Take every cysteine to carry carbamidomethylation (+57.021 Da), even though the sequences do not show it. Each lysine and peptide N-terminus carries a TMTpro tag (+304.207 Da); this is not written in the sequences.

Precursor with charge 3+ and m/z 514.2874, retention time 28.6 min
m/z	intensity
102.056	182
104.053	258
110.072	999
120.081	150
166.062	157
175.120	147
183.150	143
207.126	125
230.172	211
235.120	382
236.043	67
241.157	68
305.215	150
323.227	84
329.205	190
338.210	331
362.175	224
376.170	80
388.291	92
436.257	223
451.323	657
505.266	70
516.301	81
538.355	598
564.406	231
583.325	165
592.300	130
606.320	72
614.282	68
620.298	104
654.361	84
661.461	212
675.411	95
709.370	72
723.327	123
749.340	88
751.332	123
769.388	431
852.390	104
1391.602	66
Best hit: MFADPHSK
P(correct): 0.99
Modified residues: only the fixed ones | Molecular formula: C57[13C]14H111N13[15N]4O18S | Theoretical neutral mass: 1539.8365 Da | Precursor mass error: +2.5 ppm | Bonds covered: 7 of 7 | From protein: CLIP-associating protein 1 (Clasp1, Q80TV8) | Location: 901-908 | Organism: Mus musculus | Neutral mass: 1539.840 Da
Peaks accounted for:
m/z 451.32: y1
m/z 538.36: y2
m/z 675.41: y3
m/z 338.21: y3++
m/z 436.26: b1
m/z 583.33: b2
m/z 654.36: b3
m/z 769.39: b4
m/z 329.21: y3-H2O++
m/z 207.13: internal PH-CO
m/z 235.12: internal PH
m/z 104.05: imm(M)
m/z 110.07: imm(H)
m/z 120.08: imm(F)
m/z 305.22: whole tag

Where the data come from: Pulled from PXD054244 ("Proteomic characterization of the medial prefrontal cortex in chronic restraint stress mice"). Derived from Mus musculus. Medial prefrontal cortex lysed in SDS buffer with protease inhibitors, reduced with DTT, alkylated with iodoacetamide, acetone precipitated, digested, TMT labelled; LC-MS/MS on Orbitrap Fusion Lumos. Sample conditions: material: medial prefrontal cortex. The digesting enzyme was trypsin. MS used: Orbitrap Fusion Lumos.